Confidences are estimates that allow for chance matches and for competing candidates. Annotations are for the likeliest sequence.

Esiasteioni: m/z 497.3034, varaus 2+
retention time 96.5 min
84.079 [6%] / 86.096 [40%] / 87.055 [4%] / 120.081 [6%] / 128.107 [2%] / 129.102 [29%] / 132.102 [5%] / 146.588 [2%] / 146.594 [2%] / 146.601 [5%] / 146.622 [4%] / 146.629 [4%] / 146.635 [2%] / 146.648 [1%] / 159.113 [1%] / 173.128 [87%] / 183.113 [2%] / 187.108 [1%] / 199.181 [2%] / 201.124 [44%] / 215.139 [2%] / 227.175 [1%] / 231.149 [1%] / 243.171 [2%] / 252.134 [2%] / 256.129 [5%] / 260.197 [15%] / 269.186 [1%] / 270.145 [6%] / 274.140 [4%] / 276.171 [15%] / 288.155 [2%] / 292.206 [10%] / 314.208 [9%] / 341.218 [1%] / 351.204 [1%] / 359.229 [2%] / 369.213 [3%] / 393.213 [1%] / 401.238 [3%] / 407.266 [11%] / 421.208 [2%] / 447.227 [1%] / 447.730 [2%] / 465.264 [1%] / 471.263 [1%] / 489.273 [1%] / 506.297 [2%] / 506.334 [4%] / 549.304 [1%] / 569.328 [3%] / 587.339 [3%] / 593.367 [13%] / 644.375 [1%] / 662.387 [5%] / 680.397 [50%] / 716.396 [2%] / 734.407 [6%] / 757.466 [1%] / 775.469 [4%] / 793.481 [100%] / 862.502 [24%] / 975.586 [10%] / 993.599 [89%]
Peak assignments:
* 132.10 = y1 +L
* 260.20 = y2 +K
* 407.27 = y3 +F
* 506.33 = y4 +V
* 593.37 = y5 +S
* 680.40 = y6 +S
* 793.48 = y7 +L
* 201.12 = b2 +SL
* 314.21 = b3 +L
* 401.24 = b4 +S
* 587.34 = b6 +SV
* 734.41 = b7 +F
* 862.50 = b8 +K
* 243.17 = y2-NH3
* 662.39 = y6-H2O
* 775.47 = y7-H2O
* 183.11 = b2-H2O
* 569.33 = b6-H2O
* 716.40 = b7-H2O
* 173.13 = a2
* 993.60 = prec
* 159.11 = int SV-CO
* 187.11 = int SV
* 199.18 = int LL-CO
* 227.18 = int LL
* 256.13 = int SSV-H2O
* 270.15 = int LSS-H2O
* 274.14 = int SSV
* 276.17 = int FK
* 288.16 = int LSS
* 421.21 = int SSVF
* 84.08 = imm(K-NH3)
* 86.10 = imm(L/I)
* 120.08 = imm(F)
Ranking: {"SLLSSVFKL": "99%"}
Modifications: none | Precursor mass error: +1.6 ppm | Organism: Homo sapiens | Precursor neutral mass: 992.592 Da

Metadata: The origin of the sample is Homo sapiens. Conditions of this sample: run type: fraction series; strain: SK-N-MC expressing HLA-A*02:01; material: cells; health: Ewing sarcoma; treatment: untreated; extract: HLA class I peptides (bb7.2 immunoprecipitation); fraction: 10. Undigested sample; no protease applied. MS/MS acquired on Orbitrap Fusion.